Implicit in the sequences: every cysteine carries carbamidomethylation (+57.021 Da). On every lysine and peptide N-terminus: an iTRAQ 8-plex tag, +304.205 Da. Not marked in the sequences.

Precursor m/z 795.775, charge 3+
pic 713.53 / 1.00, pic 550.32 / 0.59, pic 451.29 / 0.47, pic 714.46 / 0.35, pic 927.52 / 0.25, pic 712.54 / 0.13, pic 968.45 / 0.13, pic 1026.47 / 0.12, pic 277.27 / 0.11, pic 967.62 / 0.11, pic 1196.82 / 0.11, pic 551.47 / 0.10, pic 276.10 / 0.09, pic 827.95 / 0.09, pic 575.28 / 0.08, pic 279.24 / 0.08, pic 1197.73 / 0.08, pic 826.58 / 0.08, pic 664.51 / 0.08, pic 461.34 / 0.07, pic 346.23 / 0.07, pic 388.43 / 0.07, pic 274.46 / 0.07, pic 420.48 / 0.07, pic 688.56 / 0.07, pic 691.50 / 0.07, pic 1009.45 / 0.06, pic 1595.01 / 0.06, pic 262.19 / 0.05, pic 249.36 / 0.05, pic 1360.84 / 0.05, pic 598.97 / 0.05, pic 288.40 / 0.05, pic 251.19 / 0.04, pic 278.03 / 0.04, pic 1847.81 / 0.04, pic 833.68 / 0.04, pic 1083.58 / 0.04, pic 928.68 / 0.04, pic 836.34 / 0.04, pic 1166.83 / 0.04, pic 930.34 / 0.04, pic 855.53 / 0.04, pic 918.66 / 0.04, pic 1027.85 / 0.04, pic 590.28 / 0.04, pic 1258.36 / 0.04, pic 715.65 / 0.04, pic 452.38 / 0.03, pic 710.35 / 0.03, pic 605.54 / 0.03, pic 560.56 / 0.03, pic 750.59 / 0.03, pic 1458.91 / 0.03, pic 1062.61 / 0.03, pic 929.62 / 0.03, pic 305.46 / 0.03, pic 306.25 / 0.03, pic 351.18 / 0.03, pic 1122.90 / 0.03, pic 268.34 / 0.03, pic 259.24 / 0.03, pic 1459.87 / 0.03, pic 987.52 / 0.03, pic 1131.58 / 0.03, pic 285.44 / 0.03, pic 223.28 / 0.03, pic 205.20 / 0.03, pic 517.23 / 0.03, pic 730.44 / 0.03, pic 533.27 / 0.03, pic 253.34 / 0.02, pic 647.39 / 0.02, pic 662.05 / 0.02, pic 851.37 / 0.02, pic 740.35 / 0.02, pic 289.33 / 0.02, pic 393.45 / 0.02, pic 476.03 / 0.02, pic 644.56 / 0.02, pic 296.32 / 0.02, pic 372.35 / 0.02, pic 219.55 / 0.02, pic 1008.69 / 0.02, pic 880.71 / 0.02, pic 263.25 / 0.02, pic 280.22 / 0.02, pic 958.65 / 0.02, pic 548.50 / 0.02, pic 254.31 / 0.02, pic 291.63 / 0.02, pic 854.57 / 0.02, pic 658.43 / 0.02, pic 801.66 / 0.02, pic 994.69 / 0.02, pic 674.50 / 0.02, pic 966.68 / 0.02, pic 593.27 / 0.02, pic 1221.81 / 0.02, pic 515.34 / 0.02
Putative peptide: DLGTYINDYVTLYVK - 0.99
Mods: only the fixed ones | Calculated mass: 2384.3089 Da | Intensity explained: 54% | Backbone bonds with an ion: 12 of 14 | Protein: Beta-mannosidase (Manba, Q4FZV0) | Order not shown by the fragments: G3-T4, N7-D8
Fragment matches: 276.10 y(2)²⁺, 420.48 b(1), 451.29 y(1), 452.38 y(1) iso1, 515.34 b(2)-H2O, 533.27 b(2), 550.32 y(2), 551.47 y(2) iso1, 598.97 b(8)²⁺, 691.50 b(4), 713.53 y(3), 714.46 y(3) iso1, 826.58 y(4), 827.95 b(12)-H2O²⁺, 854.57 b(5), 967.62 b(6), 968.45 b(14)²⁺, 1008.69 y(6)-H2O, 1026.47 y(6), 1196.82 b(8), 1197.73 b(8) iso1, 1458.91 b(10), 1459.87 b(10) iso1

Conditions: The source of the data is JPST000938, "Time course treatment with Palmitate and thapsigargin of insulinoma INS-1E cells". Sample organism: Rattus rattus. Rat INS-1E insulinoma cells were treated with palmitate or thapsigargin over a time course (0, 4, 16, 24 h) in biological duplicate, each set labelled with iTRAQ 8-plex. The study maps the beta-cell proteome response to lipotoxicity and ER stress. Conditions of this sample: material: INS-1E insulinoma cells; strain: INS-1E. Digestion protease: trypsin. Mass spectrometer LTQ Orbitrap Velos, fragmentation CID. Fragment masses are of low resolution, good to about 0.5 m/z.